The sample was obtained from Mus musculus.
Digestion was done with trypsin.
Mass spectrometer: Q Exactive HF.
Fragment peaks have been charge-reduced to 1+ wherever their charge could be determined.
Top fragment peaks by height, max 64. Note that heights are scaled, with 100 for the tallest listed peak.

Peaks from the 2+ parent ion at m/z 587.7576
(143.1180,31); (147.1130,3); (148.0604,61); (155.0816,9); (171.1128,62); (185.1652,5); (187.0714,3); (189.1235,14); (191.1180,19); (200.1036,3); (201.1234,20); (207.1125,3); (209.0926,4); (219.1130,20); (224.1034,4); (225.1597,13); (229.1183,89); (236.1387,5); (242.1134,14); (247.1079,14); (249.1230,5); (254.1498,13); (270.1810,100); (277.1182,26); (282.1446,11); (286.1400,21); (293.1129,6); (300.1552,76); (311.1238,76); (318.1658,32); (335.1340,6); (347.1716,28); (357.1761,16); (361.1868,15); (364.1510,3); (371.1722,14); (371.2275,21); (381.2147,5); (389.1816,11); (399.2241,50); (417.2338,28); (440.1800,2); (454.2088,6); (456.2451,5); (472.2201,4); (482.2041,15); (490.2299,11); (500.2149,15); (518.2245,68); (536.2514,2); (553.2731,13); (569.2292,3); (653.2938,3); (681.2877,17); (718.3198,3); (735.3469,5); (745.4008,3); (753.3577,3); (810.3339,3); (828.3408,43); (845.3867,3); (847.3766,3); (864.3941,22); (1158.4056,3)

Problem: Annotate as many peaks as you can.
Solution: 148.0604 (y1) | 311.1238 (y2) | 828.3408 (y7) | 219.1130 (b2) | 347.1716 (b3) | 735.3469 (b7) | 864.3941 (b8) | 293.1129 (y2-H2O) | 569.2292 (y4-H2O) | 810.3339 (y7-H2O) | 718.3198 (b7-NH3) | 191.1180 (a2) | 224.1034 (internal PGS-H2O) | 242.1134 (internal PGS) | 364.1510 (internal SFE) | 389.1816 (internal PGSF) | 440.1800 (internal FEY) | 518.2245 (internal PGSFE) | 681.2877 (internal PGSFEY)

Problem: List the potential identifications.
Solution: FAQPGSFEYE
Posterior probability: 99%

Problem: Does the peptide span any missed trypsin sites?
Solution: Zero missed sites.

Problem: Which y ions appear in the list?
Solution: y1, y2 and y7.